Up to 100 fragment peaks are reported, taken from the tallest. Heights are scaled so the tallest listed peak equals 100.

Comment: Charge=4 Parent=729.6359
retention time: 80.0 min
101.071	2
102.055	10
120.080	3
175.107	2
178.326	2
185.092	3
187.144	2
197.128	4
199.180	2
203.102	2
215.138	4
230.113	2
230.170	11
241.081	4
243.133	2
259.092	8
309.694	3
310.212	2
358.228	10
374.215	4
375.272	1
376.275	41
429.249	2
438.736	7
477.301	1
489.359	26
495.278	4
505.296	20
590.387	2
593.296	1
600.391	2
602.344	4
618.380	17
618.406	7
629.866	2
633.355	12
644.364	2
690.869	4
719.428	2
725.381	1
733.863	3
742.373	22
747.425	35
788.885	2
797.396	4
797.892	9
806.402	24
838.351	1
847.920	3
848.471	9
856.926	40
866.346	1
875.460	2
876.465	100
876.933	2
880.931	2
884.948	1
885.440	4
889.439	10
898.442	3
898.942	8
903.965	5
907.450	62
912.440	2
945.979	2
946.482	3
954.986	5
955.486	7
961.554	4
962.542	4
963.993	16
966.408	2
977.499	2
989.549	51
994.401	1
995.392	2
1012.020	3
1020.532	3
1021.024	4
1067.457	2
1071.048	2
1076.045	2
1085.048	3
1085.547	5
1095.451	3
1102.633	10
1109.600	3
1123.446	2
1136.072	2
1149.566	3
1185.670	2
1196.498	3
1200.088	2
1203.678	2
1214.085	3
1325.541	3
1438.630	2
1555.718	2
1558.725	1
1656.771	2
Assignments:
101.071 immonium Q
102.055 immonium E
120.080 immonium F
175.107 int(TT-28)
185.092 int(TT-18)
187.144 int(LT-28)
197.128 int(LT-18)
203.102 int(TT)
215.138 int(LT)
230.113 int(TQ)
230.170 whole tag
241.081 int(EE-18)
243.133 int(LE)
259.092 int(EE)
358.228 b1
376.275 y1
429.249 y5-18^2
477.301 a2
489.359 y2
505.296 b2
590.387 a3
600.391 y3-18
618.380 b3
618.406 y3
633.355 y8^2
690.869 y9^2
719.428 a4
725.381 precursor-17^4
733.863 y10-17^2
742.373 y10^2
747.425 b4
797.396 y11-18^2
797.892 y11-17^2
806.402 y11^2
847.920 y12-18^2
848.471 a5
856.926 y12^2
876.465 b5
898.442 y13-18^2
898.942 y13-17^2
903.965 b13^2
907.450 y13^2
954.986 y14-18^2
955.486 y14-17^2
961.554 a6
962.542 y6
963.993 y14^2
977.499 b14^2
989.549 b6
1020.532 y15^2
1021.024 b15^2
1076.045 b16-18^2
1085.048 b16^2
1085.547 b16^2 isotope
1102.633 b7
1109.600 y7
1149.566 b17^2
1185.670 b8-18
1203.678 b8
1214.085 b18^2
Sequence: (+229.16)-QFLEELLTTQCDRFSQEEIK(+229.16)
Est. probability: 99%
Modifications: a TMT 6/10/11-plex tag on the N-terminus and a TMT 6/10/11-plex tag on K20 | Chemical formula: C123[13C]8H209N29[15N]2O41S | Calculated mass: 2914.5152 Da | Precursor mass error: -0.2 ppm | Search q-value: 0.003 | Neutral mass: 2914.514 Da | Stretches of unproven order: none

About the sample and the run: The sample derives from Mus musculus. Sample conditions: strain: C57BL/6J; material: quadriceps muscle; extract: TiO2 phosphopeptide enrichment (acetyl-lysine flow-through); sex: female; mixed groups: young, aged, aged + Corylin, pooled reference. The protein sample was treated with trypsin for digestion. Instrument: Orbitrap Fusion Lumos.